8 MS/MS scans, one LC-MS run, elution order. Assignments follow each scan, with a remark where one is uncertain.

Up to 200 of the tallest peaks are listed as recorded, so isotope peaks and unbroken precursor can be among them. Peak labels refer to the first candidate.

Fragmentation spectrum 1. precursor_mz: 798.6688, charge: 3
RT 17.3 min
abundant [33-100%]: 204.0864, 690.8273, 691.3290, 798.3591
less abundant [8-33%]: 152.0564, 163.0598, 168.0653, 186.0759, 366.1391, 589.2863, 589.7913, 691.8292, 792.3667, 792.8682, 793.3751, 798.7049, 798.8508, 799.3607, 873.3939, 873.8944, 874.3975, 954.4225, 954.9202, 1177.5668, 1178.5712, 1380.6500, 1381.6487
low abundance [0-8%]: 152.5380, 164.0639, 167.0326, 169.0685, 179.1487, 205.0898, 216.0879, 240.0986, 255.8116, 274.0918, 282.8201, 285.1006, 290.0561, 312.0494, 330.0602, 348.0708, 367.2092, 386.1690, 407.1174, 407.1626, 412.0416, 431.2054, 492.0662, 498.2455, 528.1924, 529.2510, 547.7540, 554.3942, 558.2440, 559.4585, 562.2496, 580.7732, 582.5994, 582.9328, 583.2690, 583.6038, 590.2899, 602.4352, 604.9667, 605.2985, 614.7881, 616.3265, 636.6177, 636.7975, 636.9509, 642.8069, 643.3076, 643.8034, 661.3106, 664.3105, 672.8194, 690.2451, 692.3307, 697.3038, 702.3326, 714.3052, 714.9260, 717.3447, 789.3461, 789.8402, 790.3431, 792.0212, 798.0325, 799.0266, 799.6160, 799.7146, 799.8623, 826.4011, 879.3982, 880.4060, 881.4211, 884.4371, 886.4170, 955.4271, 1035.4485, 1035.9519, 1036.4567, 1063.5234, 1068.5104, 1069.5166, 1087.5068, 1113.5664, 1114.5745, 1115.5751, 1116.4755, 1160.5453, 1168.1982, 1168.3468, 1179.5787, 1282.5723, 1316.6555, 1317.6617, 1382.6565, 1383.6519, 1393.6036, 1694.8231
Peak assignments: y3 +HM(+15.99)K at 431.21; y4 +M at 562.25; y5 +V at 661.31; y9 at 1063.52; b6 at 616.33; b8 +MH at 884.44; y3-CH4SO at 367.21; y4-CH4SO at 498.25; b4-H2O at 386.17; HexNAc-2H2O oxonium at 168.07; HexNAc-H2O oxonium at 186.08; HexNAc oxonium at 204.09; HexHexNAc oxonium at 366.14; Hex2HexNAc oxonium at 528.19; Y3³⁺ at 582.60; Y0²⁺ at 589.29; Y4³⁺ at 636.62; Y1²⁺ at 690.83; Y2²⁺ at 792.37; Y3²⁺ at 873.39; Y4²⁺ at 954.42; Y5²⁺ at 1035.45; Y0 at 1177.57; Y1 at 1380.65; internal HM(+15.99) at 285.10; HexNAc-2H2O oxonium isotope at 169.07; HexNAc oxonium isotope at 205.09; Y3³⁺ isotope at 582.93; Y3³⁺ 2nd isotope at 583.27; Y3³⁺ 3rd isotope at 583.60; Y0²⁺ isotope at 589.79; Y0²⁺ 2nd isotope at 590.29; Y4³⁺ isotope at 636.95; Y1²⁺ isotope at 691.33; Y1²⁺ 2nd isotope at 691.83; Y1²⁺ 3rd isotope at 692.33; Y2²⁺ isotope at 792.87; Y2²⁺ 2nd isotope at 793.38; Y3²⁺ isotope at 873.89; Y3²⁺ 2nd isotope at 874.40; Y4²⁺ isotope at 954.92; Y4²⁺ 2nd isotope at 955.43; Y5²⁺ isotope at 1035.95; Y5²⁺ 2nd isotope at 1036.46; Y0 isotope at 1178.57; Y0 2nd isotope at 1179.58; Y1 isotope at 1381.65; Y1 2nd isotope at 1382.66; Y1 3rd isotope at 1383.65
Top hit: N(+1216.42)STTLVMHM(+15.99)K
Confidence in the match: fairly confident
Backbone bonds with an ion: 5 of 9
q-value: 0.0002
Precursor neutral mass: 2392.985 Da

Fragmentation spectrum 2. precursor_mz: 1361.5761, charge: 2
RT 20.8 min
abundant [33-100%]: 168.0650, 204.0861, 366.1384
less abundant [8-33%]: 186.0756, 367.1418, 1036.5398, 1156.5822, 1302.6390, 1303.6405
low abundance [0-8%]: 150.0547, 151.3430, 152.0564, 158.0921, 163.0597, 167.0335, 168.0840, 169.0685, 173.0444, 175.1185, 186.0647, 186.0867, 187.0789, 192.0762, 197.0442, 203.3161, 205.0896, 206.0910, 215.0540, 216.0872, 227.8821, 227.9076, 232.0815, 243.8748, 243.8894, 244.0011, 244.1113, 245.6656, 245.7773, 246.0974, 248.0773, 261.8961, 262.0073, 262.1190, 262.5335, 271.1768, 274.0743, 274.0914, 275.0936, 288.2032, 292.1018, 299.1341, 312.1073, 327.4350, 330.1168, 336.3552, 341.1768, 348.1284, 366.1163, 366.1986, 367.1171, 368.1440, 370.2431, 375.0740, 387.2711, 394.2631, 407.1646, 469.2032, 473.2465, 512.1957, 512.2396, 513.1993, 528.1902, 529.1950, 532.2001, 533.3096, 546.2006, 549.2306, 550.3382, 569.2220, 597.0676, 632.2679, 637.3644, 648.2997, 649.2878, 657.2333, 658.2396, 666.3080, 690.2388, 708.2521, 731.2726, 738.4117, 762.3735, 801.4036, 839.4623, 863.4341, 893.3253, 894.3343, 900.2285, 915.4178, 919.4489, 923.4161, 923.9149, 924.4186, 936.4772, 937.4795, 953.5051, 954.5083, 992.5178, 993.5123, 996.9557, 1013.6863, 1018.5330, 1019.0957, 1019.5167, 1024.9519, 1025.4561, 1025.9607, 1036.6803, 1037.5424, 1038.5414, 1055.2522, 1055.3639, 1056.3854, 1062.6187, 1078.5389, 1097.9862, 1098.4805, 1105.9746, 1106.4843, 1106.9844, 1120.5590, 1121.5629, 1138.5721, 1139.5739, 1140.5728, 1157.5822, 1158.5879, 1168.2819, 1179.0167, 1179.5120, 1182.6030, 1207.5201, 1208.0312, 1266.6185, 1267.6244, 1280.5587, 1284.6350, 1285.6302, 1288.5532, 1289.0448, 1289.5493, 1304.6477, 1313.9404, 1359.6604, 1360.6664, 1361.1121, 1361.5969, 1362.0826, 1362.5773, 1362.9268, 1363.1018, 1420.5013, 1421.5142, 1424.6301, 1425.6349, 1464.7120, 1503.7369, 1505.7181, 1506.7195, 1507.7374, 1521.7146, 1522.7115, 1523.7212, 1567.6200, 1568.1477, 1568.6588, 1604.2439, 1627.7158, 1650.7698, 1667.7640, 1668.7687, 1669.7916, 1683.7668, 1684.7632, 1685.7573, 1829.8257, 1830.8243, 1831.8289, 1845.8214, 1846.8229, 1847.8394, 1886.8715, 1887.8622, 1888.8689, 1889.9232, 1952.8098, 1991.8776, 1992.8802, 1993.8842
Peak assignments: -
Top hit: no peptide assigned
Precursor neutral mass: 2721.138 Da

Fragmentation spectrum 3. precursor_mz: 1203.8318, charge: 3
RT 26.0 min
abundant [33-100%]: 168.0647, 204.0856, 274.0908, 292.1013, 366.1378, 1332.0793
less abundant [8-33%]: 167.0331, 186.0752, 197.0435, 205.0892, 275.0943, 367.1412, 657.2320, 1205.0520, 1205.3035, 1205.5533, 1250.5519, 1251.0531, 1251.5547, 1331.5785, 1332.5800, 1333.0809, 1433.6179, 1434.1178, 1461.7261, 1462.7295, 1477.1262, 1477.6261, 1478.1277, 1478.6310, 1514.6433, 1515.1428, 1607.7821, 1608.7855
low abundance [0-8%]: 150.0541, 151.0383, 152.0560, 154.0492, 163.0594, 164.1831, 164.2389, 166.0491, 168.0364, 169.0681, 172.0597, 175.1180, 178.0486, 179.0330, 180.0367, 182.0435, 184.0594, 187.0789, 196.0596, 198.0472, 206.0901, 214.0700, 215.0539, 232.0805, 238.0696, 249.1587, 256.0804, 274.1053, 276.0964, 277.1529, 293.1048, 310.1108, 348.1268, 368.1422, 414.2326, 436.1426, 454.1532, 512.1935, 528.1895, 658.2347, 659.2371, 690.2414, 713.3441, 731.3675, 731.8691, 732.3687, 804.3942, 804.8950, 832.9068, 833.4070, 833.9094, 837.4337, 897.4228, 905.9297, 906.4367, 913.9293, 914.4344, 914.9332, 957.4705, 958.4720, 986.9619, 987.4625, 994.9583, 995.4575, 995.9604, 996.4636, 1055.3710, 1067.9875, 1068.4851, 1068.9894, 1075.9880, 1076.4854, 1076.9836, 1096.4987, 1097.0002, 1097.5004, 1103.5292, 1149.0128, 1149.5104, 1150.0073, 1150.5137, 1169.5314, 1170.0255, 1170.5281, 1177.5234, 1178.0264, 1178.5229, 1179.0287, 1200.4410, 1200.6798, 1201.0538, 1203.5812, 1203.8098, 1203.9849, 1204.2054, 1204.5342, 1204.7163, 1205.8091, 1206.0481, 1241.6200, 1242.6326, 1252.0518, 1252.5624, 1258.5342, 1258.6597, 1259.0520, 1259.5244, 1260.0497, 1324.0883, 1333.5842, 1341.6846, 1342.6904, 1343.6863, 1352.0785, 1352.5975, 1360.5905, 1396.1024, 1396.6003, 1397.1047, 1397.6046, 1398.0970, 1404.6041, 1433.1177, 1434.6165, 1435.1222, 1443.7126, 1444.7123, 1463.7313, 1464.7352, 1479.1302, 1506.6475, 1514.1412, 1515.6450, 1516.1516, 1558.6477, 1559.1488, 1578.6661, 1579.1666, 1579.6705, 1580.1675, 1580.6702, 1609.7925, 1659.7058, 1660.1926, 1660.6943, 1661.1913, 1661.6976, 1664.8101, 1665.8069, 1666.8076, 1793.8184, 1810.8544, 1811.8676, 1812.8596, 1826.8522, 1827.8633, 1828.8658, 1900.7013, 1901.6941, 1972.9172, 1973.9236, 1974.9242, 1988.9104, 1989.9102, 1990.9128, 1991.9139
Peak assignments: -
Top hit: unidentified
Precursor neutral mass: 3608.474 Da

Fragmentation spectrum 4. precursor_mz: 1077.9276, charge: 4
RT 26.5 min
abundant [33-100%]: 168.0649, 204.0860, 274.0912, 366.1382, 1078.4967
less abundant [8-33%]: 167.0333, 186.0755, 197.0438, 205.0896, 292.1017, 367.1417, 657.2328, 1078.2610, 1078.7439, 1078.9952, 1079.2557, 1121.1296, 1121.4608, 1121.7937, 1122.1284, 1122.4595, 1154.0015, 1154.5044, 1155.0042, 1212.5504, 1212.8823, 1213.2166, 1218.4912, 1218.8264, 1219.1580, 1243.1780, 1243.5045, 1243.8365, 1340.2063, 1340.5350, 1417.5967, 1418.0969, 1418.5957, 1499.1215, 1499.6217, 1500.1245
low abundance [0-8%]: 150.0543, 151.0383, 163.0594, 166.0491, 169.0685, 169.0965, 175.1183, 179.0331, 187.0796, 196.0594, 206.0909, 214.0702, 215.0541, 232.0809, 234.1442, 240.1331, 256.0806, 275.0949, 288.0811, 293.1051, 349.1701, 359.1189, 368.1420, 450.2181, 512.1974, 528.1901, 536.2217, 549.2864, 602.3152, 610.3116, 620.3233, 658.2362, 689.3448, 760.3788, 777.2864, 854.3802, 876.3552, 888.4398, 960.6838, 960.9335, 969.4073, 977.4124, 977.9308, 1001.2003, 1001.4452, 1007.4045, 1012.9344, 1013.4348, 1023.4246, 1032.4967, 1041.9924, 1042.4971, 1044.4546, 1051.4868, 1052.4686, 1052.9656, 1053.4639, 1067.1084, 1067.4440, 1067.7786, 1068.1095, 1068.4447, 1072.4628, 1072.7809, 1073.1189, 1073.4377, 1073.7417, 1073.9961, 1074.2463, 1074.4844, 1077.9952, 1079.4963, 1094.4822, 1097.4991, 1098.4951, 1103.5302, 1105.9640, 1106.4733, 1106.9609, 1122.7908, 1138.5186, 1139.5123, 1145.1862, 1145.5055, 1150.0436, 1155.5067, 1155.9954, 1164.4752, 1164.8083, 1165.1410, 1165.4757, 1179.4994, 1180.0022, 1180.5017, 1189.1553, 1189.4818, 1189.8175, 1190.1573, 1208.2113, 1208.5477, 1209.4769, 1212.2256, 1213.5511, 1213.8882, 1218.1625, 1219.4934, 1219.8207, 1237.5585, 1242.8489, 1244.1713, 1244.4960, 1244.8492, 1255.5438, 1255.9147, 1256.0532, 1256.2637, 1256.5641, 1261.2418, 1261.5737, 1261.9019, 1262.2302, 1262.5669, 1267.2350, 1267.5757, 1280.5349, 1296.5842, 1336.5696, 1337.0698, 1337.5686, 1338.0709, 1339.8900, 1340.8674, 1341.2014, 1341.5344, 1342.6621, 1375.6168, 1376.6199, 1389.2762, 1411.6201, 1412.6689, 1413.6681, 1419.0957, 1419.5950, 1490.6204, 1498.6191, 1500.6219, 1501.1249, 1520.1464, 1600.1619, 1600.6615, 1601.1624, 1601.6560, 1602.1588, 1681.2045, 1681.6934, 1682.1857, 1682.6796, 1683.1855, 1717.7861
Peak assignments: y1 +R at 175.12; y4 +FC(+57.02)K at 610.31; y6 +ED at 854.38; y7 +D at 969.41; y8 +K at 1097.50; y11 +TTL at 1412.67; HexNAc-2H2O oxonium at 168.06; HexNAc-H2O oxonium at 186.08; HexNAc oxonium at 204.09; NeuAc-H2O oxonium at 274.09; NeuAc oxonium at 292.10; HexHexNAc oxonium at 366.14; Hex2HexNAc oxonium at 528.19; HexHexNAcNeuAc oxonium at 657.23; Y0²⁺ at 1052.47; Y1²⁺ at 1154.00; Y2²⁺ at 1255.54; Y3²⁺ at 1336.57; Y4²⁺ at 1417.60; Y5²⁺ at 1498.62; HexNAc-2H2O oxonium isotope at 169.07; HexNAc-H2O oxonium isotope at 187.08; HexNAc oxonium isotope at 205.09; HexNAc oxonium 2nd isotope at 206.09; NeuAc-H2O oxonium isotope at 275.09; NeuAc oxonium isotope at 293.11; HexHexNAc oxonium isotope at 367.14; HexHexNAc oxonium 2nd isotope at 368.14; HexHexNAcNeuAc oxonium isotope at 658.24; Y0²⁺ isotope at 1052.97; Y0²⁺ 2nd isotope at 1053.46; y8 isotope at 1098.50; Y1²⁺ isotope at 1154.50; Y1²⁺ 2nd isotope at 1155.00; Y1²⁺ 3rd isotope at 1155.51; Y2²⁺ isotope at 1256.05; Y2²⁺ 2nd isotope at 1256.56; Y3²⁺ isotope at 1337.07; Y3²⁺ 2nd isotope at 1337.57; Y3²⁺ 3rd isotope at 1338.07; y11 isotope at 1413.67; Y4²⁺ isotope at 1418.10; Y4²⁺ 2nd isotope at 1418.60; Y4²⁺ 3rd isotope at 1419.10; Y5²⁺ isotope at 1499.12; Y5²⁺ 2nd isotope at 1499.62; Y5²⁺ 3rd isotope at 1500.12
Top hit: C(+57.02)GNC(+57.02)SLTTLKDEDFC(+57.02)KR carrying about 2205 Da of N-glycan of unsettled composition
Confidence in the match: fairly confident
Precursor neutral mass: 4307.681 Da

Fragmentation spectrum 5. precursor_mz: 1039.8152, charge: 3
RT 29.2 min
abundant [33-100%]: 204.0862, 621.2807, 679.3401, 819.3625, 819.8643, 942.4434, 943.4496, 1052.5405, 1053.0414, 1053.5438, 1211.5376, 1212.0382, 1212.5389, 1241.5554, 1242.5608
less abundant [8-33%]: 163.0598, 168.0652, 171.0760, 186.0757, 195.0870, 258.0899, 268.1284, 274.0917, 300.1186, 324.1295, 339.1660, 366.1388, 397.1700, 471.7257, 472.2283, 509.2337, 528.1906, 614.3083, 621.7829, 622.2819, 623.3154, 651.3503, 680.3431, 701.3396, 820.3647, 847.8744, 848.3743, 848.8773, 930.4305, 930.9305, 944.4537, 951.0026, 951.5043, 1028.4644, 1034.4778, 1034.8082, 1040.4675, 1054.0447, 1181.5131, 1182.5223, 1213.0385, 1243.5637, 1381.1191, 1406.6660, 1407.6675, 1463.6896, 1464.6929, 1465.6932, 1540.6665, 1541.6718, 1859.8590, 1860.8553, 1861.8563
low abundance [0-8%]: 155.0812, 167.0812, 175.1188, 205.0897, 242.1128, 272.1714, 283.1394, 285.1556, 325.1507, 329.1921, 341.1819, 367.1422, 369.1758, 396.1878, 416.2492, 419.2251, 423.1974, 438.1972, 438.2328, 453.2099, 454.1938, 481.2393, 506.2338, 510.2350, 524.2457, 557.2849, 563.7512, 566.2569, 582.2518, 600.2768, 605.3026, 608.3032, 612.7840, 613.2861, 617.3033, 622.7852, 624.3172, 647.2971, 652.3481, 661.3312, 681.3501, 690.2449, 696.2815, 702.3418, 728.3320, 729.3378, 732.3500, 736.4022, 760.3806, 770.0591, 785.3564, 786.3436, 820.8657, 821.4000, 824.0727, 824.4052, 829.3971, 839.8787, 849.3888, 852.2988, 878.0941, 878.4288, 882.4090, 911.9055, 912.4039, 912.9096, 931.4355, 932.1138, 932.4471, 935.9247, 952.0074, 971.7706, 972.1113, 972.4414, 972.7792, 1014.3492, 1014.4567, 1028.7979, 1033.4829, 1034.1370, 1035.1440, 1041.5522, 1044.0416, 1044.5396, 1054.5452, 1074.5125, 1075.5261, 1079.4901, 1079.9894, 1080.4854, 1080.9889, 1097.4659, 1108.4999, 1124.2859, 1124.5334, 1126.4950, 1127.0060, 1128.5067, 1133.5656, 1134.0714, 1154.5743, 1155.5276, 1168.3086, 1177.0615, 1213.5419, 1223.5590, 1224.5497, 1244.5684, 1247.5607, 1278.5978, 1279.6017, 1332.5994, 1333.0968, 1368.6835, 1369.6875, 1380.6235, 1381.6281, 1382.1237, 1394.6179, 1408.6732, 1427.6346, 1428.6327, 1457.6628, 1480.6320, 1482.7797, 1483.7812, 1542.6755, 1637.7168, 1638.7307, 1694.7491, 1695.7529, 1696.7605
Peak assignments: b2 +GH at 195.09; b3 +E at 324.13; b4 +V at 423.20; b5 +T at 524.25; b6 +V at 623.32; b7 +L at 736.40; b15 at 1482.78; b5-H2O at 506.23; b6-H2O at 605.30; HexNAc-2H2O oxonium at 168.07; HexNAc-H2O oxonium at 186.08; HexNAc oxonium at 204.09; HexHexNAc oxonium at 366.14; Hex2HexNAc oxonium at 528.19; Y0²⁺ at 951.00; Y1²⁺ at 1052.54; internal VNA at 285.16; HexNAc oxonium isotope at 205.09; HexHexNAc oxonium isotope at 367.14; b6 isotope at 624.32; Y0²⁺ isotope at 951.50; Y0²⁺ 2nd isotope at 952.01; Y1²⁺ isotope at 1053.04; Y1²⁺ 2nd isotope at 1053.54; Y1²⁺ 3rd isotope at 1054.04; b15 isotope at 1483.78
Top hit: GHEVTVLTSSASTLVN(+1216.42)ASK
Confidence in the match: fairly confident
Backbone bonds with an ion: 7 of 18
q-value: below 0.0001
Precursor neutral mass: 3116.424 Da

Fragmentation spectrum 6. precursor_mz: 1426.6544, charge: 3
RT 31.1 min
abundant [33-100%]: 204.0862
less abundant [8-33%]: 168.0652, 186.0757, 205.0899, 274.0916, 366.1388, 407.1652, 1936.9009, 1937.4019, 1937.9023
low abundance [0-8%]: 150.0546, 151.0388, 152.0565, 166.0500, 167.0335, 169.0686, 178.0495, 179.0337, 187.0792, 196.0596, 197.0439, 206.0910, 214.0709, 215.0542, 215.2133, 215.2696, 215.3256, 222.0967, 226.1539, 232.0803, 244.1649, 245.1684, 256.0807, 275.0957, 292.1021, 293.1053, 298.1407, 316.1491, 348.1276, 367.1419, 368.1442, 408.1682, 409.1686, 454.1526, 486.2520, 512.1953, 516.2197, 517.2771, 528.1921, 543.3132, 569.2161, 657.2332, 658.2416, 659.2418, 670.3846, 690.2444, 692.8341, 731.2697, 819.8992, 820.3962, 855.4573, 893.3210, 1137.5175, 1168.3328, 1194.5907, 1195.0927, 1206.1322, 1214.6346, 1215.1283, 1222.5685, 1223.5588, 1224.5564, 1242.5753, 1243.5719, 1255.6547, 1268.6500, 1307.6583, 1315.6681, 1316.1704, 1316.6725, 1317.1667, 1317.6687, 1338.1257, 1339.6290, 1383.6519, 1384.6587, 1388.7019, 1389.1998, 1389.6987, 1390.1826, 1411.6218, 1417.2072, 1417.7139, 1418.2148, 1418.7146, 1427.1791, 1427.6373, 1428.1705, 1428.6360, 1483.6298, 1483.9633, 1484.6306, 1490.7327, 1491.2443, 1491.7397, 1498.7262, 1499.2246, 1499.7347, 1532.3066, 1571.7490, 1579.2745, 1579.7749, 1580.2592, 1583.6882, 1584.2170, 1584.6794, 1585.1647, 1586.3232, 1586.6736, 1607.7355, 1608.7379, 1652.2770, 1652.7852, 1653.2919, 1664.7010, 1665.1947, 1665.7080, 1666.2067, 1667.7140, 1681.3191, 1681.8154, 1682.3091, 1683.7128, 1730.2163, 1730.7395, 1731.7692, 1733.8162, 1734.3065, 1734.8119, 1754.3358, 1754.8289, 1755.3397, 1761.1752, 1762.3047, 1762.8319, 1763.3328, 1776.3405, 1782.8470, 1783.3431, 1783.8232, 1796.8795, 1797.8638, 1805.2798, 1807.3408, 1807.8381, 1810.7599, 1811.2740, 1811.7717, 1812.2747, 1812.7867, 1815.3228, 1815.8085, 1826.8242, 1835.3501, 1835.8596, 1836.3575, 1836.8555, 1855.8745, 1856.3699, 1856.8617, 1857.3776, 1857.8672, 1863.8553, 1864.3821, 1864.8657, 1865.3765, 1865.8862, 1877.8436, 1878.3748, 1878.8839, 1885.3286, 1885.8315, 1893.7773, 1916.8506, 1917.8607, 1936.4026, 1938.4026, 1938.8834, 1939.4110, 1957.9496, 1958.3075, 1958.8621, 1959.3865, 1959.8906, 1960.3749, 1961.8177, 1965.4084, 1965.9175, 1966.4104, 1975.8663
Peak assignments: -
Top hit: unknown
Precursor neutral mass: 4276.941 Da

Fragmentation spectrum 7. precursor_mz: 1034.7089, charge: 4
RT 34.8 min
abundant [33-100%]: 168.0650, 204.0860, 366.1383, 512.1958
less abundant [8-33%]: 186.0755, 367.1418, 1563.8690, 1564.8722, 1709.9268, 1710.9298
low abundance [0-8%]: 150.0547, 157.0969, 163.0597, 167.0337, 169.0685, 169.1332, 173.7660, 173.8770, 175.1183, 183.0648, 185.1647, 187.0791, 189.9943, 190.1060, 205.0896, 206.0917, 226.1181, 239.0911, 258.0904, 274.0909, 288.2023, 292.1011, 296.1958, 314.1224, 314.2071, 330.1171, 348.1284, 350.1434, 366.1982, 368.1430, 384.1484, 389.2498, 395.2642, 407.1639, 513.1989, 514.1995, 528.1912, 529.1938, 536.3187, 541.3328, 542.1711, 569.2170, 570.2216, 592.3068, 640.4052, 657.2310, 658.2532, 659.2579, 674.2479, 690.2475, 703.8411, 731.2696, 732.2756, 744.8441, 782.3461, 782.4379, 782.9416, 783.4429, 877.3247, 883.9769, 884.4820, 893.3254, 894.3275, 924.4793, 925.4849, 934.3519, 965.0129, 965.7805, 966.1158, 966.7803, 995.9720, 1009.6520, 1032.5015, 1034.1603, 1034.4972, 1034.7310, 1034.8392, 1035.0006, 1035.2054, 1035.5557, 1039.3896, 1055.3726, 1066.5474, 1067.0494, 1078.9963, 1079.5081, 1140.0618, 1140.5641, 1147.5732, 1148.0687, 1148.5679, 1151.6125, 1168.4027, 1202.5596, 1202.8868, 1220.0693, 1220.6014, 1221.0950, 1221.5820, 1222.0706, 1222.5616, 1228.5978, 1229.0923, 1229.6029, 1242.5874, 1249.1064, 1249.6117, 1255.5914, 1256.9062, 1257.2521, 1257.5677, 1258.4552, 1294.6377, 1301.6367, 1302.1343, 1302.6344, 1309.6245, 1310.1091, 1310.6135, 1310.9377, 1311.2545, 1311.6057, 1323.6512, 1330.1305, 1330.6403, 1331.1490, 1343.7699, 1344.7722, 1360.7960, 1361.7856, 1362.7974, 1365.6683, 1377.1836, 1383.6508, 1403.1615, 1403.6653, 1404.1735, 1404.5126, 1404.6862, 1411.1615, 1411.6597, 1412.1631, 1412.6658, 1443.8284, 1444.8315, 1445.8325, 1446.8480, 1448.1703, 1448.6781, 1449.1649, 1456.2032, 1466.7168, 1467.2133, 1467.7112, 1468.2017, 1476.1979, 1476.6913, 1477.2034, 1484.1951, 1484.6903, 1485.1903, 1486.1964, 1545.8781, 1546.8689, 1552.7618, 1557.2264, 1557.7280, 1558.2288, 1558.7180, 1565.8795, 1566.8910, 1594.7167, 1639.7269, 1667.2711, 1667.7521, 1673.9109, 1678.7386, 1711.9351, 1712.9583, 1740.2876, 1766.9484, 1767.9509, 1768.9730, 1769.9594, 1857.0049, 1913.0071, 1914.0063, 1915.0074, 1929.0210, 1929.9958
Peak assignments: -
Top hit: unassigned
Precursor neutral mass: 4134.806 Da

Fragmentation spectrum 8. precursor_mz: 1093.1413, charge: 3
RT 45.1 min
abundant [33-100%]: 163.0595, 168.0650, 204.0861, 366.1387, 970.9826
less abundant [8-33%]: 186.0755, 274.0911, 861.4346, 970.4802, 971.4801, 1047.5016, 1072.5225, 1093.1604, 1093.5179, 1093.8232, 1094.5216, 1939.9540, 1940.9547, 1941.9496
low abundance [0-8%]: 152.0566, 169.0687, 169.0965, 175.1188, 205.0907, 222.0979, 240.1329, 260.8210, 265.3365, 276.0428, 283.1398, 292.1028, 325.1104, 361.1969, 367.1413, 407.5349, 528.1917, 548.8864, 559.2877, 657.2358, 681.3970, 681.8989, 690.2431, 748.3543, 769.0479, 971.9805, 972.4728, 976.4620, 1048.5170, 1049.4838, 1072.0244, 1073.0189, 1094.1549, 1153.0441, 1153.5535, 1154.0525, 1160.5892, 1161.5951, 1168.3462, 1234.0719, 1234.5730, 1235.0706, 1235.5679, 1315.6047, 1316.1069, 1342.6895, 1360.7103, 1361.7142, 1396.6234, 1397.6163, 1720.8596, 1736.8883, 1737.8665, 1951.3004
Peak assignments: y1 +R at 175.12; y2 +W at 361.20; y5 +C(+57.02)NL at 748.35; y6 +I at 861.43; y7 +D at 976.46; y8 +A at 1047.50; y9 +L at 1160.59; y11 +SL at 1360.71; y11-H2O at 1342.69; b5-H2O at 559.29; HexNAc-2H2O oxonium at 168.07; HexNAc-H2O oxonium at 186.08; HexNAc oxonium at 204.09; HexHexNAc oxonium at 366.14; Hex2HexNAc oxonium at 528.19; Y1²⁺ at 970.48; Y2²⁺ at 1072.02; Y3²⁺ at 1153.04; Y4²⁺ at 1234.07; Y0 at 1736.89; Y1 at 1939.95; HexNAc-2H2O oxonium isotope at 169.07; HexNAc oxonium isotope at 205.09; HexHexNAc oxonium isotope at 367.14; Y1²⁺ isotope at 970.98; Y1²⁺ 2nd isotope at 971.48; Y1²⁺ 3rd isotope at 971.98; Y2²⁺ isotope at 1072.52; Y2²⁺ 2nd isotope at 1073.02; Y3²⁺ isotope at 1153.55; Y3²⁺ 2nd isotope at 1154.05; y9 isotope at 1161.60; Y4²⁺ isotope at 1234.57; Y4²⁺ 2nd isotope at 1235.07; Y4²⁺ 3rd isotope at 1235.57; y11 isotope at 1361.71; Y1 isotope at 1940.95; Y1 2nd isotope at 1941.95
Top hit: VNYSLLADIC(+57.02)NLWR, glycosylated (about 1541 Da of glycan, composition uncertain)
Confidence in the match: fairly confident
Precursor neutral mass: 3276.402 Da

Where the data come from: The peptides result from digestion with trypsin. Fragmentation used: HCD.